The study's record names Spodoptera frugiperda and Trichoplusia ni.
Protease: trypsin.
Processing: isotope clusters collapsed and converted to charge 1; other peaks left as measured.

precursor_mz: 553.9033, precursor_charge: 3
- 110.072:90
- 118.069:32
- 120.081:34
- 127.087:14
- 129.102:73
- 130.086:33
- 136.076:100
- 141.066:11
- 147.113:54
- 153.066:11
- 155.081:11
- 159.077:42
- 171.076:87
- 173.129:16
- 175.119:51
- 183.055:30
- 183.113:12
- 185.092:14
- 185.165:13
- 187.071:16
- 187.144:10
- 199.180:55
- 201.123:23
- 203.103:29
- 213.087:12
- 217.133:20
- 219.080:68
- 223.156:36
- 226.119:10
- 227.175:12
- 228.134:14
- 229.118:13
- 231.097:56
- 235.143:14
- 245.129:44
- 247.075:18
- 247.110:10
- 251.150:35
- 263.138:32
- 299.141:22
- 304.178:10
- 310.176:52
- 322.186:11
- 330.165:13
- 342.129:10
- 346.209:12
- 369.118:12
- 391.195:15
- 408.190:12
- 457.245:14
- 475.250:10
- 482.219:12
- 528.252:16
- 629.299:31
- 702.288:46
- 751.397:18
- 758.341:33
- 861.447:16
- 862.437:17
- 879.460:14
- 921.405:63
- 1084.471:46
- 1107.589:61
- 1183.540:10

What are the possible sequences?
#1 DMTEVYYETHTDR - confident, 99%

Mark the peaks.
  110.072 imm(H)
  136.076 imm(Y)
  175.119 y1
  219.080 a2
  247.075 b2
  330.165 internal TEV
  391.195 y3
  528.252 y4
  629.299 y5
  758.341 y6
  921.405 y7
  1084.471 y8
  1183.540 y9

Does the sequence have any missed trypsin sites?
None were missed.

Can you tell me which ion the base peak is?
That's imm(Y) at m/z 136.076, in other words the immonium ion of tyrosine.

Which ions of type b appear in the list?
b2.

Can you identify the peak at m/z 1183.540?
The peak at m/z 1183.540 is the ion y9, which here means the last 9 residues (VYYETHTDR), charge 1+.